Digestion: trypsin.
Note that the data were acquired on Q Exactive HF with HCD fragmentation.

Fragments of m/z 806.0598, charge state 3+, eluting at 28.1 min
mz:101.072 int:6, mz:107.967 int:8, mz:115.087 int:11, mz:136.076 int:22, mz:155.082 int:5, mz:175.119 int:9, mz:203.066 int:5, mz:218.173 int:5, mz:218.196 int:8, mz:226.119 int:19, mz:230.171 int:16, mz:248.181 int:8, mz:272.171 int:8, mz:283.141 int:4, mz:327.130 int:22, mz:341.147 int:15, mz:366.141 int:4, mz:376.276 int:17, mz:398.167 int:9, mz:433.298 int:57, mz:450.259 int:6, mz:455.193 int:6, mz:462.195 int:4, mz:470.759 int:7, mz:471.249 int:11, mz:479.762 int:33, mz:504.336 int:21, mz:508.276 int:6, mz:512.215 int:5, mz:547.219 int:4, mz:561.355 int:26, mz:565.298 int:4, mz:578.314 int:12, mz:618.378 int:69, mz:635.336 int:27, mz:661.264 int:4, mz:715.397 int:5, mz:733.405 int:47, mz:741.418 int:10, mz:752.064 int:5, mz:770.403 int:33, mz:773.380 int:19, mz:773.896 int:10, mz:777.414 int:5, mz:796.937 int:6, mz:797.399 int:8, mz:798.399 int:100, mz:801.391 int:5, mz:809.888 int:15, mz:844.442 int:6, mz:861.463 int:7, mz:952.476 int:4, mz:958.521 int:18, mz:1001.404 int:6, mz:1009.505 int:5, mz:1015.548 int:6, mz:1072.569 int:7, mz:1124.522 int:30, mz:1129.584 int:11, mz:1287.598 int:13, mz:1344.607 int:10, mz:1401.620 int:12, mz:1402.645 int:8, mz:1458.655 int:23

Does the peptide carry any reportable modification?
Yes, report a TMT 6/10/11-plex tag on the N-terminus and a TMT 6/10/11-plex tag on K21.

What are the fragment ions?
y1 +K(+229.16): 376.28
y2 +G: 433.30
y3 +A: 504.34
y4 +G: 561.36
y5 +G: 618.38
y6 +D: 733.41
y7 +Q: 861.46
y8 +P: 958.52
y8²⁺: 479.76
y9 +G: 1015.55
y9²⁺: 508.28
y10 +G: 1072.57
y11 +G: 1129.58
y11²⁺: 565.30
y16²⁺: 809.89
b2 +(+229.16)-GY: 450.26
b3 +Q: 578.31
b4 +G: 635.34
b5 +Y: 798.40
b7 +PG: 952.48
b8 +G: 1009.51
b9 +D: 1124.52
b10 +Y: 1287.60
b11 +G: 1344.61
b12 +G: 1401.62
b13 +G: 1458.66
y6-H2O: 715.40
y7-NH3: 844.44
y8-H2O²⁺: 470.76
y8-NH3²⁺: 471.25
a5: 770.40
internal-PG: 155.08
internal-PQ: 226.12
internal-GPQ: 283.14
internal-PGGD: 327.13
internal-PQD: 341.15
internal-GPQD: 398.17
internal-PQDGG: 455.19
internal-YQGY: 512.22
internal-PGGDYG: 547.22
Imm-Q: 101.07
Imm-Y: 136.08
whole tag: 230.17

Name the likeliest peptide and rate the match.
(+229.16)-GYQGYPGGDYGGGPQDGGAGK(+229.16)
Confidence: 0.99

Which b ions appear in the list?
b2, b3, b4, b5, b7, b8, b9, b10, b11, b12 and b13.

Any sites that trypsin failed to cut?
No, none.

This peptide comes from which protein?
AT-rich interaction domain 1A (Arid1a, D4A3E3), residues 303 to 323.

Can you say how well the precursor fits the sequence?
That is an error of +3.3 ppm, since the calculated m/z is 806.0572.